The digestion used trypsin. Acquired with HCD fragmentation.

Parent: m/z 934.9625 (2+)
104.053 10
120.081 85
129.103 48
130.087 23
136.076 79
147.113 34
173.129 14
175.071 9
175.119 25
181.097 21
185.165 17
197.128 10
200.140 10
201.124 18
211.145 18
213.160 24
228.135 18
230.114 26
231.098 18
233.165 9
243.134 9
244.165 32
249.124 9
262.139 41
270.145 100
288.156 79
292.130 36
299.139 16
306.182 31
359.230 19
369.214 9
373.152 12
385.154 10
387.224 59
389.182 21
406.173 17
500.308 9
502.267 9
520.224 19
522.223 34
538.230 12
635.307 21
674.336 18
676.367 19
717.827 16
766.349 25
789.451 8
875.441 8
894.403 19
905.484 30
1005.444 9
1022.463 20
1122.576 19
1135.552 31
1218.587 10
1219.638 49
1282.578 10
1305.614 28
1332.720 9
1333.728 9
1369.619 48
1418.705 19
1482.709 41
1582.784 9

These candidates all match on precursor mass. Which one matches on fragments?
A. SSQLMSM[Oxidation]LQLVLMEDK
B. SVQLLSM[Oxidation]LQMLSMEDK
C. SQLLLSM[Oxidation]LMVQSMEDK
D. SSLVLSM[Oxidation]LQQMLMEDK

Option D, SSLVLSM[Oxidation]LQQMLMEDK.

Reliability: 0.99
Peak assignments:
- 104.053: immonium M
- 129.103: y1-H2O
- 130.087: y1-NH3
- 147.113: y1
- 173.129: internal SL-CO
- 175.071: b2
- 185.165: internal LV-CO
- 201.124: internal SL
- 213.160: internal LV
- 262.139: y2
- 270.145: b3-H2O
- 288.156: b3
- 359.230: a4
- 369.214: b4-H2O
- 387.224: b4
- 500.308: b5
- 522.223: y4
- 635.307: y5
- 766.349: y6
- 894.403: y7
- 1005.444: y8-NH3
- 1022.463: y8
- 1135.552: y9
- 1218.587: y10-CH4SO
- 1282.578: y10
- 1305.614: y11-CH4SO
- 1369.619: y11
- 1418.705: y12-CH4SO
- 1482.709: y12